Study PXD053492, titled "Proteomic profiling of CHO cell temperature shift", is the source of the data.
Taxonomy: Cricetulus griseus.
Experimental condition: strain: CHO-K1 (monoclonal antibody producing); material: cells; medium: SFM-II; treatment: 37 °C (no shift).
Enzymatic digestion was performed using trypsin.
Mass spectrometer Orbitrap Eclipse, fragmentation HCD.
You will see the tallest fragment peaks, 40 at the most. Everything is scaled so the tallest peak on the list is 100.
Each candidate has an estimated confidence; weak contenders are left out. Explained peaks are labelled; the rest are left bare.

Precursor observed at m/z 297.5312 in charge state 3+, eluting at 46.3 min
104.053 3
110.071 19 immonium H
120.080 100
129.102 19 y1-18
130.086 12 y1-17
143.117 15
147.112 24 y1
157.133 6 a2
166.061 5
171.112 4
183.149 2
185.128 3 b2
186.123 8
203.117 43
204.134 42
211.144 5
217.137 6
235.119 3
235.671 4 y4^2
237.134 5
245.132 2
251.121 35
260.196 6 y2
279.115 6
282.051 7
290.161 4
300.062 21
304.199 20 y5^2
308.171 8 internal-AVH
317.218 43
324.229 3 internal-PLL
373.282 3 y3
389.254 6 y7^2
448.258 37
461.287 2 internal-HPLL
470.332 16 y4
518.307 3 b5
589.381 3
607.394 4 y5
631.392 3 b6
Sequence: LAVHPLLK (99%)
Chemical formula: C43H75N11O9; Theoretical neutral mass: 889.5749 Da; Mass error: -3.5 ppm; Bond coverage: 7 of 7; From protein: Serum response factor-binding protein 1 (Srfbp1, A0A3L7I6E9); Neutral mass: 889.572 Da; Order not shown by the fragments: none